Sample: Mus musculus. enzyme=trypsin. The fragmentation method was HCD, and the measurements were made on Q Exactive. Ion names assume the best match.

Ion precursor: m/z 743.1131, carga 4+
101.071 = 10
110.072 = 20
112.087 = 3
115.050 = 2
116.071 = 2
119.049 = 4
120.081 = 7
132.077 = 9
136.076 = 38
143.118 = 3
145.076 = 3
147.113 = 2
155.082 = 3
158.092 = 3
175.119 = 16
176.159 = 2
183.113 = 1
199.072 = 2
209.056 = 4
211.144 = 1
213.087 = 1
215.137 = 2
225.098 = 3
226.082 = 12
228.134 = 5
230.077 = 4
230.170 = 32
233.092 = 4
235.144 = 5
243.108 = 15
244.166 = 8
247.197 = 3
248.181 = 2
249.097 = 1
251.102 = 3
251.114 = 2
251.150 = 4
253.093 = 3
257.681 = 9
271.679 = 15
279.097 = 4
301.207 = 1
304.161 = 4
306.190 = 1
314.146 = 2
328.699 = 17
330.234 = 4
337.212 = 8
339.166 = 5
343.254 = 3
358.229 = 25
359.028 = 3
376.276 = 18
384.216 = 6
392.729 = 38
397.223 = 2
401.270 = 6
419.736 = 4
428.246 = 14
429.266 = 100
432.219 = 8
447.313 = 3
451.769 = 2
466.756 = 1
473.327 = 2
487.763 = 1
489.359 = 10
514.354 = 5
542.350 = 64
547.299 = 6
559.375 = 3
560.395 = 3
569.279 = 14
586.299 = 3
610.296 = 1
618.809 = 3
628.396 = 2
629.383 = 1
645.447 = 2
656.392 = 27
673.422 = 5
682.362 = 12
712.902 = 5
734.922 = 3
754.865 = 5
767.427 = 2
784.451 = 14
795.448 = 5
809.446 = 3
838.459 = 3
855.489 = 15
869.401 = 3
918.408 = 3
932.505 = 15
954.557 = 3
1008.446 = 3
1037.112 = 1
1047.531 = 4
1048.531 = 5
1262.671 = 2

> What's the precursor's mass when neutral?
Computed: 2968.423 Da. Method: (m/z − 1.00728) × 4.

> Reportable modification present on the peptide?
Yes. What should be reported: a TMT 6/10/11-plex tag on the N-terminus and carbamidomethylation on C13.

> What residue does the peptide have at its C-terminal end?
Arginine, i.e. R.

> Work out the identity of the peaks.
[(175.12, "y1"), (304.16, "y2"), (432.22, "y3"), (569.28, "y4"), (682.36, "y5"), (795.45, "y6"), (932.51, "y7"), (466.76, "y7^2+"), (1047.53, "y8"), (754.87, "y12^2+"), (869.40, "y14^2+"), (1008.45, "y16^2+"), (358.23, "b1"), (429.27, "b2"), (542.35, "b3"), (656.39, "b4"), (784.45, "b5"), (855.49, "b6"), (954.56, "b7"), (158.09, "y1-NH3"), (918.41, "y15-NH3^2+"), (767.43, "b5-NH3"), (838.46, "b6-NH3"), (330.23, "a1"), (401.27, "a2"), (514.35, "a3"), (628.40, "a4"), (215.14, "TL internal"), (225.10, "DH-CO internal"), (228.13, "LN internal"), (230.08, "DN internal"), (243.11, "NQ internal"), (251.10, "YD-CO internal"), (251.15, "HL internal"), (253.09, "DH internal"), (279.10, "YD internal"), (314.15, "NQA internal"), (101.07, "imm Q"), (110.07, "imm H"), (112.09, "imm R-NH3"), (136.08, "imm Y"), (230.17, "intact tag"), (1048.53, "y8 isotope")]

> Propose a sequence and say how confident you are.
* (+229.16)-QALNQAVYDNDSC(+57.02)TLDHLLHQER	0.99